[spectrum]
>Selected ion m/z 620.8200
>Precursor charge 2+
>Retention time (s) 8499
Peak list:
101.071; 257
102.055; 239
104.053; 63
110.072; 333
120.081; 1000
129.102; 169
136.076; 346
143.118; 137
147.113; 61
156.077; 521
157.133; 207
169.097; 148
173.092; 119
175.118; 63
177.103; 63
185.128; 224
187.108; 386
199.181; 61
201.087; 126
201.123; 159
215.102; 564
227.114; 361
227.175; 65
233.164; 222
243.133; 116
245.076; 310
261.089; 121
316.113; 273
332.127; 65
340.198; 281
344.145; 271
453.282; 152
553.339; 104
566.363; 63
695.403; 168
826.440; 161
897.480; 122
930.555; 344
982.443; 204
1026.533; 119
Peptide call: VDEAMELIIAH, probability 90%
Calculated mass: 1239.6169 Da
Error: +6.9 ppm
Backbone bonds with an ion: 9 of 10
Fragment assignments:
156.08  y1
227.11  y2
340.20  y3
453.28  y4
566.36  y5
695.40  y6
826.44  y7
897.48  y8
1026.53  y9
215.10  b2
344.15  b3
187.11  a2
157.13  int(IA-28)
173.09  int(EA-28)
185.13  int(IA)
199.18  int(LI-28)
201.09  int(EA)
227.18  int(LI)
243.13  int(EL)
245.08  int(DE)
261.09  int(ME)
316.11  int(DEA)
332.13  int(EAM)
102.06  Imm-E
104.05  Imm-M
110.07  Imm-H

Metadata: Organism: Homo sapiens. Conditions of this sample: material: formalin-fixed paraffin-embedded tumor tissue; clinical group: diffuse large B-cell lymphoma; mixed: patient tumor and super-SILAC cell line standard; extract: tryptic peptides, strong anion exchange fractionation. Fragment ions were generated by HCD.